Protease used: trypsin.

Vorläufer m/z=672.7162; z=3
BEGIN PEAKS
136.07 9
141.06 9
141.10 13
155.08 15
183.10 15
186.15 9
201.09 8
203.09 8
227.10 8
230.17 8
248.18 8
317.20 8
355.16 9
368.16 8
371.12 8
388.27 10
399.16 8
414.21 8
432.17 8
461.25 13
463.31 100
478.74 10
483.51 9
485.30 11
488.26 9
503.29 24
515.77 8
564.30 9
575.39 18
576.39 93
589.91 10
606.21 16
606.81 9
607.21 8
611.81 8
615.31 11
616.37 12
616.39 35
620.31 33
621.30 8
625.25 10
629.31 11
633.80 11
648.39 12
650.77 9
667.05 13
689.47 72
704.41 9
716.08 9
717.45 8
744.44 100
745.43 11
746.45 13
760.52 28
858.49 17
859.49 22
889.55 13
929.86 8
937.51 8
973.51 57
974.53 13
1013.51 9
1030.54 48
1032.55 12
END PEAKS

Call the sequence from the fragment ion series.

With m/z 672.7162 and charge 3+, the precursor has a neutral mass of 2015.127 Da.

Stepping through the y ions from the C-terminus, beginning from water plus a proton (19.018):
y2 463.31: +444.29 = a gap that could be K(+229.16) + S
y3 576.39: +113.08 = L/I
y4 689.47: +113.08 = L/I
y5 760.52: +71.05 = A
y6 889.55: +129.03 = E
Gap between the last y ion and the whole peptide (MH+): 1126.58 = a stretch that the mass alone does not identify

b series (read from the N-terminus; start 1.007, a proton):
b1 317.20: +316.19 = S with the terminal +229.16
b(n) 503.29: +186.09 = a gap that could be W, or S + V
b(n) 616.39: +113.10 = L/I
b(n) 744.44: +128.05 = Q
b(n) 858.49: +114.05 = N
b(n) 973.51: +115.02 = D
b(n) 1030.54: +57.03 = G

Across the two ladders, b 1030.54 to the complement of y 889.55: 97.05 = P

Partial sequence: (tmt)-S{186.09}LQNDGPEALL{444.29}. L = Leu or Ile.

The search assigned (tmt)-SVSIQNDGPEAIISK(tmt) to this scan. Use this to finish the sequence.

VS weighs 186.100, for the gap of 186.09.
SK(tmt) weighs 444.290, for the gap of 444.29.
Peptide mass: 2015.130 Da (calculated).

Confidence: very high
What each peak is: y2 at 463.31, y3 at 576.39, y4 at 689.47, y5 at 760.52, y6 at 889.55, b1 at 317.20, b3 at 503.29, b4 at 616.39, b5 at 744.44, b6 at 858.49, b7 at 973.51, b8 at 1030.54, b3-18 at 485.30, b8-17 at 1013.51, a2 at 388.27, parent-17^3 at 667.05, int. GP at 155.08, int. EA at 201.09, int. GPEA at 355.16